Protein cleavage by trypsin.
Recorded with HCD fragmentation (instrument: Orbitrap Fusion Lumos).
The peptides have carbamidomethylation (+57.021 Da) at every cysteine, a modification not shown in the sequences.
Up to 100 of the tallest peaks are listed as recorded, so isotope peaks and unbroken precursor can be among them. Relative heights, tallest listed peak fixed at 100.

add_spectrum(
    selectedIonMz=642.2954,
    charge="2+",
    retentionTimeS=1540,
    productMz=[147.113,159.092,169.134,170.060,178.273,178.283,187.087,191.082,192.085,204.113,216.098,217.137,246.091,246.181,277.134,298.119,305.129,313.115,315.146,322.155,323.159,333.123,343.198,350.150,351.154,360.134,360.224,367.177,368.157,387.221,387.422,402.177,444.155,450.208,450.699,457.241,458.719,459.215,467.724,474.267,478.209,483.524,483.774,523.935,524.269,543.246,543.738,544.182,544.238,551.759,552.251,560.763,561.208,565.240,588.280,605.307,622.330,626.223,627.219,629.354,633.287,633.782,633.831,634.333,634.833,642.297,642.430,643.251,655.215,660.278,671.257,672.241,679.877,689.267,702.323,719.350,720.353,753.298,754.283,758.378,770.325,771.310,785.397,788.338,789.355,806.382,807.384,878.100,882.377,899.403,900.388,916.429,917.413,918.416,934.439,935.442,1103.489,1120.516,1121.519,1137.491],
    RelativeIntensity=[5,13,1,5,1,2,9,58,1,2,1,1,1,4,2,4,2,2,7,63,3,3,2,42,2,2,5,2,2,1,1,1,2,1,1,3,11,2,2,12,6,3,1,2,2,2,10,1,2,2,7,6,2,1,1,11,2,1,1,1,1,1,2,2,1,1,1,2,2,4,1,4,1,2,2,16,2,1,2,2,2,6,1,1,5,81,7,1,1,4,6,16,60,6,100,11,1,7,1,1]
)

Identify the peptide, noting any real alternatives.
#1 YWQSNMNNVK | very high

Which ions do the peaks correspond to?
147.113 = y_1, 159.092 = imm. W, 216.098 = int QS, 246.091 = int NM, 246.181 = y_2, 315.146 = int WQ, 322.155 = a_2, 323.159 = a_2 13C, 333.123 = int SNM, 343.198 = y_3-NH3, 350.150 = b_2, 351.154 = b_2 13C, 360.134 = int NMN, 360.224 = y_3, 402.177 = int WQS, 457.241 = y_4-NH3, 458.719 = y_8-H2O++, 467.724 = y_8++, 474.267 = y_4, 478.209 = b_3, 551.759 = y_9-H2O++, 552.251 = y_9-NH3++, 560.763 = y_9++, 565.240 = b_4, 588.280 = y_5-NH3, 605.307 = y_5, 633.287 = precursor-H2O++, 633.782 = precursor-NH3++, 642.297 = precursor++, 702.323 = y_6-NH3, 719.350 = y_6, 720.353 = y_6 13C, 789.355 = y_7-NH3, 806.382 = y_7, 807.384 = y_7 13C, 916.429 = y_8-H2O, 917.413 = y_8-NH3, 918.416 = y_8-NH3 13C, 934.439 = y_8, 935.442 = y_8 13C, 1103.489 = y_9-NH3, 1120.516 = y_9, 1121.519 = y_9 13C

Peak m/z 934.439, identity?
The peak at m/z 934.439 comes from y_8, that is, the last 8 residues (QSNMNNVK), charge 1+.

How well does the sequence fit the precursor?
Compared with the calculated m/z (642.2955), the error amounts to -0.2 ppm.

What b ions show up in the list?
b2, b3 and b4.

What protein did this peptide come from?
pre-mRNA 3' end processing protein WDR33 (WDR33, Q9C0J8, Homo sapiens), residues 187 to 196; it is shared, with other genes numbering 1.